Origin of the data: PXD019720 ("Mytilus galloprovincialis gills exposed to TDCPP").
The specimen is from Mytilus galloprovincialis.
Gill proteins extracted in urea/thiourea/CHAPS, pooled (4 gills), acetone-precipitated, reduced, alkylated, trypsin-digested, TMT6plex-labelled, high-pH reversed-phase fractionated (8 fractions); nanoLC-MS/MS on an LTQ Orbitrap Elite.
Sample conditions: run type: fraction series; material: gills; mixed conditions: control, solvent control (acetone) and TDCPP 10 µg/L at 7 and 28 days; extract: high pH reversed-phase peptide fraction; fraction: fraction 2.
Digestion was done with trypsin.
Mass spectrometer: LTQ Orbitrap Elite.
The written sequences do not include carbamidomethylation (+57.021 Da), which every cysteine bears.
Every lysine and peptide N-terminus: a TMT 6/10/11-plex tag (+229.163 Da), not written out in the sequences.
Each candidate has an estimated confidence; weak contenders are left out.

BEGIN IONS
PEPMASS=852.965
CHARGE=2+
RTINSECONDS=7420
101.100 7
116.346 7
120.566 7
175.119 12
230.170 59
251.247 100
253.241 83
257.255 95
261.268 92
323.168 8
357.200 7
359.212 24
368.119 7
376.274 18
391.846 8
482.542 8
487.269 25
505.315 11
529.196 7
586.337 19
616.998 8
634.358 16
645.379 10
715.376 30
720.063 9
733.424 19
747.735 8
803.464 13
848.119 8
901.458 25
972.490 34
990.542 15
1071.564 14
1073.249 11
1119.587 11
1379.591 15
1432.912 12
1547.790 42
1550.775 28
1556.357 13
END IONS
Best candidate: EQVEWAVEEK
How sure: 0.99
Lower-ranked matches: nothing close
Mods: only the fixed ones
Calculated mass: 1703.9136 Da
Backbone bonds with an ion: 9 of 9
Stretches of unproven order: none
Assignments:
376.274  y(1)
505.315  y(2)
634.358  y(3)
733.424  y(4)
990.542  y(6)
1119.587  y(7)
359.212  b(1)
487.269  b(2)
586.337  b(3)
715.376  b(4)
901.458  b(5)
972.490  b(6)
1071.564  b(7)
230.170  whole tag